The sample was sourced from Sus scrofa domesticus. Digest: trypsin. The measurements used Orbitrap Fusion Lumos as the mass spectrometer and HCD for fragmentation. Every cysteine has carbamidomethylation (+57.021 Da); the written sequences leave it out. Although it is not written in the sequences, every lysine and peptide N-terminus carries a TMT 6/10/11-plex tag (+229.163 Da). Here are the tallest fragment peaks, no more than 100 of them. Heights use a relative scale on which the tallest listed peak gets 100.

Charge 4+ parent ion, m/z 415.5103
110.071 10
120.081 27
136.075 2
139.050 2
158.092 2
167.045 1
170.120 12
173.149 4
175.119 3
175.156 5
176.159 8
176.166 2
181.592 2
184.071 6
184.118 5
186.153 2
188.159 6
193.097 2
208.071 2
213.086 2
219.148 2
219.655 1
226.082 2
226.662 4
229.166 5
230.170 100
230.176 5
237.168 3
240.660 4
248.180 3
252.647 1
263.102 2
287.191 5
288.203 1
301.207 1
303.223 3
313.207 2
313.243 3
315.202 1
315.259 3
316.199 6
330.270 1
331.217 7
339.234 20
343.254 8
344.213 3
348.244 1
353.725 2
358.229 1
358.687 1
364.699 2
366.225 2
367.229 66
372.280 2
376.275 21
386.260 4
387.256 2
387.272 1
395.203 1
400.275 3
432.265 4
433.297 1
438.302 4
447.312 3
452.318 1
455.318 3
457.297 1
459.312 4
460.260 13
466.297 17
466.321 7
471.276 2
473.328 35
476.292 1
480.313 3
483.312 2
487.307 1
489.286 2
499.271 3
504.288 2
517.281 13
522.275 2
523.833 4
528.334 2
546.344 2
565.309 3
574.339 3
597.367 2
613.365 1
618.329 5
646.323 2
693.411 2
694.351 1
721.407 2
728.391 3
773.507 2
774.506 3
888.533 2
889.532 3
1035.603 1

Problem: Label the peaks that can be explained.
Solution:
| m/z | ion |
|---|---|
| 376.28 | y1 |
| 473.33 | y2 |
| 237.17 | y2++ |
| 466.32 | y4++ |
| 523.83 | y5++ |
| 597.37 | y6++ |
| 367.23 | b1 |
| 184.12 | b1++ |
| 466.30 | b2 |
| 613.37 | b3 |
| 728.39 | b4 |
| 364.70 | b4++ |
| 455.32 | y2-H2O |
| 339.23 | a1 |
| 438.30 | a2 |
| 574.34 | int DTK |
| 721.41 | int FDTK |
| 110.07 | imm. H |
| 120.08 | imm. F |
| 230.17 | cleaved tag |

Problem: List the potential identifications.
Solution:
#1 HVFDTKPK - high

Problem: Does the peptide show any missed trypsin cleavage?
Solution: Missed sites: 0.

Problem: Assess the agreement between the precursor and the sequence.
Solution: From the calculated m/z, 415.5104, an error of -0.2 ppm follows.